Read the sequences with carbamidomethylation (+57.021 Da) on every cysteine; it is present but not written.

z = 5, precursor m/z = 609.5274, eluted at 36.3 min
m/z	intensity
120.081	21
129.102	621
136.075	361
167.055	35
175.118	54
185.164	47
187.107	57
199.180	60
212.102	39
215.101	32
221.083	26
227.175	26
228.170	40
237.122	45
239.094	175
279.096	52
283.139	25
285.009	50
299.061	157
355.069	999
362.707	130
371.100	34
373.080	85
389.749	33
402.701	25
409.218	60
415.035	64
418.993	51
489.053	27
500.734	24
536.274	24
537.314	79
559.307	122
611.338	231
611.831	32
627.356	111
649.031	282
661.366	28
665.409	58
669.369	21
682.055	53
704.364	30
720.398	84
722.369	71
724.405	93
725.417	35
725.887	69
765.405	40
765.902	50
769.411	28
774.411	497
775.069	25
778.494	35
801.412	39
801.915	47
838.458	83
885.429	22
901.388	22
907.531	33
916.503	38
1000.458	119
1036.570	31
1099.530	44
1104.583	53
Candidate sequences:
* VKETTYYDVLGVKPNATQEELKKAYR (99%)
Modifications: none
Molecular formula: C137H219N35O43
Calculated monoisotopic mass: 3042.6026 Da
Bond coverage: 17 of 25
Observed mass: 3042.601 Da
Order not shown by the fragments: V1-K2, E3-T5, G11-V12, N15-Q18, A24-Y25
Peak labels: y1+ +R (175.118), y3+ +AY (409.218), y4+ +K (537.314), y5+ +K (665.409), y6+ +L (778.494), y6++ (389.749), y7+ +E (907.531), y8+ +E (1036.570), y12++ (725.887), y13++ +P (774.411), y14++ +K (838.458), y16++ +GV (916.503), y16+++ (611.338), y17+++ +L (649.031), y18+++ +V (682.055), y19+++ +D (720.398), b2+ +VK (228.170), b5+ +ETT (559.307), b6+ +Y (722.369), b7+ +Y (885.429), b8+ +D (1000.458), b8++ (500.734), b9+ +V (1099.530), y13-H2O++ (765.405), y13-NH3++ (765.902), b6-H2O+ (704.364), internal DV-CO (187.107), internal PN (212.102), internal DV (215.101), internal YD (279.096), internal PNA (283.139), Imm-Y (136.075)

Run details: The sample material stems from Homo sapiens. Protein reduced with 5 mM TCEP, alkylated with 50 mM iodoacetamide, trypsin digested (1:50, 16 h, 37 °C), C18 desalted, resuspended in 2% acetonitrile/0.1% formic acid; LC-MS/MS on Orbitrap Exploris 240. Digestion protease: trypsin. The fragmentation method was HCD, and the measurements were made on Orbitrap Exploris 240.